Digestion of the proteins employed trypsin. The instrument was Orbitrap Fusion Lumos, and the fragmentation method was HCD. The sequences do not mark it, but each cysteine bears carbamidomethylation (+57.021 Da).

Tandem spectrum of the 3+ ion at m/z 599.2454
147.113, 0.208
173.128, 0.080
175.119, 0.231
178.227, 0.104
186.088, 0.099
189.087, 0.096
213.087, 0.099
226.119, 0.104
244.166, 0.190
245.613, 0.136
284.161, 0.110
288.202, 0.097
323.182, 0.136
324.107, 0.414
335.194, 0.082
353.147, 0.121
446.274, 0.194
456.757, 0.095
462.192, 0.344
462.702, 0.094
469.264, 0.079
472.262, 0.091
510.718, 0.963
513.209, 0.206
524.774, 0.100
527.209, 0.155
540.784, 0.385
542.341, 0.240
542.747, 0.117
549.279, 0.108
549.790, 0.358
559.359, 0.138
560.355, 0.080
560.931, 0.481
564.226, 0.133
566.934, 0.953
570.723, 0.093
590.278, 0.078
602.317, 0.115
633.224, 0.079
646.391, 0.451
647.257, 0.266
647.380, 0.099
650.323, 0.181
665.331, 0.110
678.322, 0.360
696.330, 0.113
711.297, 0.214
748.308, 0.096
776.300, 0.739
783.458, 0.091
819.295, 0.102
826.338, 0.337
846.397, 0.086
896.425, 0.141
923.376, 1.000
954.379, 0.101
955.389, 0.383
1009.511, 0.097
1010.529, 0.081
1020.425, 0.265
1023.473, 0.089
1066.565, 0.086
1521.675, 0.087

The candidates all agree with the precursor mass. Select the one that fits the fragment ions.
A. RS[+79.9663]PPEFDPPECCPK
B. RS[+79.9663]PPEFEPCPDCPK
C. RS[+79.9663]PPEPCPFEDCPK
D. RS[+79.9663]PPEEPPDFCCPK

D; RS[+79.9663]PPEEPPDFCCPK. The number of matched b and y ions is 5 for A, 9 for B, 4 for C and 11 for D.

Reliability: very strong
Labelled peaks:
y7	923.376
y8^2	510.718
b6	776.300
b2	324.107
b6-98	678.322
y7^2	462.192
b5	647.257
y8	1020.425
y5	711.297
y1	147.113
y2	244.166
b3-98	323.182
y4	564.226
b5-98	549.279
int PD	213.087
a6	748.308